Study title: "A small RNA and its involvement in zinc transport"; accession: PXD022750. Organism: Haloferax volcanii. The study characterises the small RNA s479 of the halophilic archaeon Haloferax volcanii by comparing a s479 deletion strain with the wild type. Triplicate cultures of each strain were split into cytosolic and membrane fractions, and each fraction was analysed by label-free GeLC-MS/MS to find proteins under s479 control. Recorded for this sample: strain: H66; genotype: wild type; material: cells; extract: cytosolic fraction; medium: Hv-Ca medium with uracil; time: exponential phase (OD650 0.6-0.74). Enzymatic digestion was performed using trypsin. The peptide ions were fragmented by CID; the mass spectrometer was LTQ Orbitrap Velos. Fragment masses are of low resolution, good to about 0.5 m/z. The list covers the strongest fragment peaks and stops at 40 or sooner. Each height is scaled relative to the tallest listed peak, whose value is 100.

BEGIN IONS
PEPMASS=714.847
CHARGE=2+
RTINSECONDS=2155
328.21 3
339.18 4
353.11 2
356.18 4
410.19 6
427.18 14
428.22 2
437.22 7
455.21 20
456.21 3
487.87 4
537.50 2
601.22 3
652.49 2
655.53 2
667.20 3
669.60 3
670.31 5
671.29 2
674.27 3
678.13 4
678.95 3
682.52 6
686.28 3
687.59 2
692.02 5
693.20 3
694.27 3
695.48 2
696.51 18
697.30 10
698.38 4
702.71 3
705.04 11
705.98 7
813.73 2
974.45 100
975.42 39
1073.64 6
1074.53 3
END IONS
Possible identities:
#1 GGIGAVPDGQMEAAR 90%
Calculated mass: 1427.6827 Da; Share of listed intensity explained: 64%; Bond coverage: 4 of 14; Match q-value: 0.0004; Species: Haloferax volcanii; Precursor neutral mass: 1427.679 Da; Order taken from the database: G2-A5, P7-D8, G9-R15
Fragment annotation:
974.45: y9
975.42: y9 iso1
455.21: b6
427.18: a6
437.22: b6-H2O
1073.64: y10
487.87: y9++
356.18: b5
456.21: b6 iso1
1074.53: y10 iso1
328.21: a5
686.28: y14++
667.20: b8